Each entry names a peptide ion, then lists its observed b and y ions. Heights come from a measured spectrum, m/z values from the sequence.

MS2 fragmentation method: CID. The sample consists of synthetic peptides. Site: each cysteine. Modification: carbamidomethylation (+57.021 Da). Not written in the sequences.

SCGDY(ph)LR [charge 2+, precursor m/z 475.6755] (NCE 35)
175.119 (10) (y1)
248.070 (260) (b2)
288.203 (30) (y2)
305.091 (20) (b3)
420.118 (40) (b4)
432.160 (140) (y6 2+)
531.233 (70) (y3)
646.260 (80) (y4)
663.148 (10) (b5)
703.281 (1000) (y5)

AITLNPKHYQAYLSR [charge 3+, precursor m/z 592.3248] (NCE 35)
185.128 (30) (b2)
262.151 (10) (y2)
286.176 (50) (b3)
375.235 (30) (y3)
438.259 (10) (b8 2+)
450.732 (60) (y7 2+)
513.303 (30) (b5)
519.790 (80) (b9 2+)
538.298 (70) (y4)
583.309 (80) (y9 2+)
583.819 (80) (b10 2+)
609.336 (140) (y5)
610.356 (40) (b6)
619.338 (20) (b11 2+)
631.836 (300) (y10 2+)
688.857 (320) (y11 2+)
700.870 (10) (b12 2+)
737.394 (80) (y6)
738.451 (30) (b7)
745.399 (200) (y12 2+)
757.412 (10) (b13 2+)
795.923 (1000) (y13 2+)
900.457 (30) (y7)
1037.516 (40) (y8)
1038.573 (30) (b9)

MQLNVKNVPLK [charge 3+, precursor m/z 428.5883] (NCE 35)
147.113 (90) (y1)
228.663 (60) (y4 2+)
260.197 (360) (y2)
349.732 (310) (y6 2+)
357.250 (1000) (y3)
373.190 (120) (b3)
399.266 (240) (y7 2+)
414.723 (190) (b7 2+)
456.318 (920) (y4)
464.258 (80) (b8 2+)
487.233 (140) (b4)
512.784 (520) (b9 2+)
569.326 (340) (b10 2+)
570.361 (60) (y5)
576.859 (210) (y10 2+)
586.302 (630) (b5)
698.456 (160) (y6)
797.524 (20) (y7)
828.440 (20) (b7)
927.508 (10) (b8)